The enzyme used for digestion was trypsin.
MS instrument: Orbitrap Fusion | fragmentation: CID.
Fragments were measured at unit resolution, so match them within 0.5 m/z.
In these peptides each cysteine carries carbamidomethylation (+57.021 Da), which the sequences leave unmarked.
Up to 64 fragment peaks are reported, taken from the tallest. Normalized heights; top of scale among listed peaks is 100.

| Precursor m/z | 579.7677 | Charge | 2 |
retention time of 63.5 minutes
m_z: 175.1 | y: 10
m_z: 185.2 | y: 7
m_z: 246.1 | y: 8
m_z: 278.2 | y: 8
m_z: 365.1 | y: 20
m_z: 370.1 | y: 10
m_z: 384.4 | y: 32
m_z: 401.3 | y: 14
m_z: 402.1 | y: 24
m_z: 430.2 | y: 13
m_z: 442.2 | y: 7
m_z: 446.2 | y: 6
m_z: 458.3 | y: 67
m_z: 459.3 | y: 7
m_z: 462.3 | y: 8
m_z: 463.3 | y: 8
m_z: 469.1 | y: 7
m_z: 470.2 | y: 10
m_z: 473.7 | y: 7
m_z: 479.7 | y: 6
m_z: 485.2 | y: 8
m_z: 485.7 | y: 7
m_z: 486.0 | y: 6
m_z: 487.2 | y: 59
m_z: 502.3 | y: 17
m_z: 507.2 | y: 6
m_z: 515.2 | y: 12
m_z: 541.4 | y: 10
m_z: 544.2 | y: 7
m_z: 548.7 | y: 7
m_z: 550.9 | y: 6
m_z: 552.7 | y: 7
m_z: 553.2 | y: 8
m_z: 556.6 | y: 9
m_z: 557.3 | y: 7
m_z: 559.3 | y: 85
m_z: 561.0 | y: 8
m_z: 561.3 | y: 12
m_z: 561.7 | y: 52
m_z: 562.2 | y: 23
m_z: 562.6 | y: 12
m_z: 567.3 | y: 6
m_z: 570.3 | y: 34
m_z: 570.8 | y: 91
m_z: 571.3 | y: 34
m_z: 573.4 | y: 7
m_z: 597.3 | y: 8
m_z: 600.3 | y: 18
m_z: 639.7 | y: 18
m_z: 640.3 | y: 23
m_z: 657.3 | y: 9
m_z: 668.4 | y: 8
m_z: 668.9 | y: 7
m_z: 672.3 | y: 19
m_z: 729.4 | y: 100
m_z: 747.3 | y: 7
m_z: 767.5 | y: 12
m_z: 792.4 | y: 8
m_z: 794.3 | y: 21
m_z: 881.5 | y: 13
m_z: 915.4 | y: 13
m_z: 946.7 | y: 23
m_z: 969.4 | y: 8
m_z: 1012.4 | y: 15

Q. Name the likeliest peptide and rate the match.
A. (+27.99)-TNWGIGHSMK
Posterior probability: 90%
Close rivals: none

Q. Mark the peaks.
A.
| m/z | ion |
|---|---|
| 278.2 | y2 |
| 365.1 | y3 |
| 402.1 | a3 |
| 430.2 | b3 |
| 458.3 | y8^2 |
| 469.1 | b4-H2O |
| 470.2 | b4-NH3 |
| 485.2 | y4-NH3 |
| 487.2 | b4 |
| 502.3 | y4 |
| 515.2 | y9^2 |
| 559.3 | y5 |
| 570.8 | p-H2O^2 |
| 600.3 | b5 |
| 640.3 | b6-NH3 |
| 657.3 | b6 |
| 672.3 | y6 |
| 729.4 | y7 |
| 794.3 | b7 |
| 881.5 | b8 |
| 915.4 | y8 |
| 1012.4 | b9 |